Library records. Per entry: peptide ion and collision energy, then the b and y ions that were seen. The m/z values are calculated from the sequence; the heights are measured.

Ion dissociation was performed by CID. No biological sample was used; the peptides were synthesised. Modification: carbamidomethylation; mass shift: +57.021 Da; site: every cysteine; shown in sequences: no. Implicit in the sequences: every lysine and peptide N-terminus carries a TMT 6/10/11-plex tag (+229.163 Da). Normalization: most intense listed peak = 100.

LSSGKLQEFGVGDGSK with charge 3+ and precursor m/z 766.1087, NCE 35
	(343.2543 9.00) [b1]
	(376.2757 10.00) [y1]
	(430.2863 4.00) [b2]
	(463.3078 6.00) [y2]
	(466.3025 10.00) [b5++]
	(517.3184 3.00) [b3]
	(520.3292 100.00) [y3]
	(522.8445 13.00) [b6++]
	(574.3398 2.00) [b4]
	(586.8738 22.00) [b7++]
	(635.3562 12.00) [y4]
	(651.3951 52.98) [b8++]
	(683.3642 1.00) [y11++]
	(692.3776 56.01) [y5]
	(724.9293 49.00) [b9++]
	(753.4401 39.99) [b10++]
	(791.4460 11.00) [y6]
	(802.9742 62.99) [b11++]
	(831.4850 20.00) [b12++]
	(848.4675 28.00) [y7]
	(861.9932 3.00) [y12++]
	(888.9985 97.02) [b13++]
	(890.5039 6.00) [y13++]
	(917.5092 6.00) [b14++]
	(931.5977 2.00) [b5]
	(934.0199 11.00) [y14++]
	(961.0252 6.00) [b15++]
	(977.5359 45.00) [y15++]
	(995.5359 26.00) [y8]
	(1044.6818 4.00) [b6]
	(1124.5785 8.00) [y9]
	(1172.7404 3.00) [b7]
	(1252.6371 3.00) [y10]
	(1301.7830 3.00) [b8]
	(1365.7212 3.00) [y11]
	(1448.8513 2.00) [b9]
	(1604.9412 1.00) [b11]
	(1776.9896 2.00) [b13]

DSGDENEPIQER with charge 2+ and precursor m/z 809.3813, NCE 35
	(304.1616 2.00) [y2]
	(345.1971 24.00) [b1]
	(432.2201 8.00) [y3]
	(489.2506 5.00) [b3]
	(507.7462 5.00) [y8++]
	(545.3042 1.00) [y4]
	(604.2776 100.00) [b4]
	(642.3569 89.01) [y5]
	(733.3202 22.00) [b5]
	(771.3995 7.00) [y6]
	(847.3631 16.00) [b6]
	(885.4424 23.00) [y7]
	(976.4057 89.99) [b7]
	(1014.4850 74.02) [y8]
	(1073.4585 4.00) [b8]
	(1129.5120 3.00) [y9]
	(1186.5425 23.00) [b9]
	(1273.5656 28.00) [y11]
	(1314.6011 7.00) [b10]
	(1443.6437 17.00) [b11]

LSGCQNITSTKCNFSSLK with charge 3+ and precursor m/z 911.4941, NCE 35
	(343.2543 10.87) [b1]
	(376.2757 47.83) [y1]
	(430.2863 10.87) [b2]
	(487.3078 6.52) [b3]
	(489.3598 8.70) [y2]
	(576.3918 13.05) [y3]
	(647.3384 10.87) [b4]
	(663.4238 30.44) [y4]
	(721.4155 13.05) [y8++]
	(771.9393 15.22) [y9++]
	(775.3970 19.57) [b5]
	(810.4922 32.62) [y5]
	(815.4554 34.79) [y10++]
	(824.9583 34.79) [b11++]
	(865.9792 34.79) [y11++]
	(889.4399 100.00) [b6]
	(922.5212 4.35) [y12++]
	(924.5352 13.05) [y6]
	(961.9951 19.57) [b13++]
	(979.5427 26.10) [y13++]
	(1002.5240 23.91) [b7]
	(1035.5293 28.27) [b14++]
	(1043.5720 6.52) [y14++]
	(1079.0453 15.22) [b15++]
	(1084.5658 30.44) [y7]
	(1103.5717 15.22) [b8]
	(1122.5613 10.87) [b16++]
	(1123.5873 19.57) [y15++]
	(1152.0980 28.27) [y16++]
	(1179.1033 30.44) [b17++]
	(1190.6036 2.17) [b9]
	(1195.6140 86.96) [y17++]
	(1291.6514 2.17) [b10]
	(1542.8715 2.17) [y9]
	(1629.9034 4.35) [y10]
	(1648.9093 8.70) [b11]
	(1730.9512 4.35) [y11]

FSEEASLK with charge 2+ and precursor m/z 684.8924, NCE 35
	(376.2757 62.01) [y1]
	(377.2386 52.98) [b1]
	(464.2707 27.00) [b2]
	(489.3598 29.00) [y2]
	(576.3918 60.01) [y3]
	(593.3132 62.99) [b3]
	(647.4290 89.01) [y4]
	(722.3558 81.01) [b4]
	(776.4716 68.99) [y5]
	(793.3929 47.00) [b5]
	(880.4250 41.99) [b6]
	(905.5141 33.01) [y6]
	(992.5461 100.00) [y7]
	(993.5090 60.01) [b7]

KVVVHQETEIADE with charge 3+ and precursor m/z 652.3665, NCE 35
	(263.0874 10.81) [y2]
	(334.1245 5.40) [y3]
	(442.8203 2.70) [b4++]
	(447.2086 2.70) [y4]
	(511.3498 13.51) [b5++]
	(575.3790 13.51) [b6++]
	(587.4281 2.70) [b1]
	(639.9003 21.62) [b7++]
	(690.4242 10.81) [b8++]
	(754.9455 100.00) [b9++]
	(811.4875 91.89) [b10++]
	(847.0061 86.48) [b11++]
	(904.5195 32.42) [b12++]

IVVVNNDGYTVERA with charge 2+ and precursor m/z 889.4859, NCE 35
	(343.2543 26.44) [b1]
	(375.1987 2.30) [y3]
	(442.3227 29.88) [b2]
	(455.7169 2.30) [y8++]
	(474.2671 5.75) [y4]
	(541.3911 33.33) [b3]
	(575.3148 4.60) [y5]
	(640.4595 21.84) [b4]
	(668.8282 2.30) [y12++]
	(718.3624 2.30) [y13++]
	(738.3781 5.75) [y6]
	(754.5024 11.49) [b5]
	(795.3995 100.00) [y7]
	(844.9621 13.79) [b13++]
	(868.5453 6.90) [b6]
	(910.4265 3.45) [y8]
	(983.5723 65.53) [b7]
	(1024.4694 5.75) [y9]
	(1040.5938 3.45) [b8]
	(1138.5123 20.69) [y10]
	(1203.6571 5.75) [b9]
	(1237.5808 21.84) [y11]
	(1304.7048 2.30) [b10]
	(1336.6492 17.24) [y12]
	(1435.7175 25.29) [y13]
	(1532.8158 4.60) [b12]